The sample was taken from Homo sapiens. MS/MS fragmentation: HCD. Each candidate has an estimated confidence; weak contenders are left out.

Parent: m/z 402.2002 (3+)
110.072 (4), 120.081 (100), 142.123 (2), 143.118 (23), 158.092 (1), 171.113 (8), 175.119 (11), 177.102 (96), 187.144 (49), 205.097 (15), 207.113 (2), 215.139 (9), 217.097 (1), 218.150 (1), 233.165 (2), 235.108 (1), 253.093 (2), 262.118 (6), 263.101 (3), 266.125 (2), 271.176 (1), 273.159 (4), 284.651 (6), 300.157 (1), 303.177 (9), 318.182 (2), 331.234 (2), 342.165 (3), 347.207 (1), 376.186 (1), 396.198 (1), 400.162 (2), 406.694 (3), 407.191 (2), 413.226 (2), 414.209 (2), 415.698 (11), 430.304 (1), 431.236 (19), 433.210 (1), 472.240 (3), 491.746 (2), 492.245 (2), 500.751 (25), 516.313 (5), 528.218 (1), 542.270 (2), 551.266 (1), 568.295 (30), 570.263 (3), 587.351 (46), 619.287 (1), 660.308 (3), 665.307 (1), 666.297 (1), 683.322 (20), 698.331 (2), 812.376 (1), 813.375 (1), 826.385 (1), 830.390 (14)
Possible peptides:
#1 GFGLFDHQQR - 0.99
Elemental formula: C54H77N17O15
Matched intensity: 76%
Bond coverage: 8 of 9
Source protein: LLGL scribble cell polarity complex component 2 (LLGL2, Q6P1M3)
Species: Homo sapiens
Residues the ladder does not order: G1-F2
Explained peaks: Imm-H = 110.072, Imm-F = 120.081, int. GL-28 = 143.118, y1-17 = 158.092, int. GL = 171.113, y1 = 175.119, a2 = 177.102, b2 = 205.097, int. FD-28 = 235.108, int. DH = 253.093, b3 = 262.118, int. FD = 263.101, int. HQ = 266.125, y4^2+ = 284.651, y2 = 303.177, int. FGL = 318.182, y5^2+ = 342.165, int. LFD = 376.186, parent-18^3+ = 396.198, int. FDH = 400.162, y6-18^2+ = 406.694, y3-18 = 413.226, y3-17 = 414.209, y6^2+ = 415.698, y3 = 431.236, int. GLFD = 433.210, y7^2+ = 472.240, y8-18^2+ = 491.746, y8-18^2+ iso1 = 492.245, y8^2+ = 500.751, int. FDHQ = 528.218, y4-17 = 551.266, y4 = 568.295, b6-18 = 619.287, y5-18 = 665.307, y5-17 = 666.297, y5 = 683.322, y6-18 = 812.376, y6 = 830.390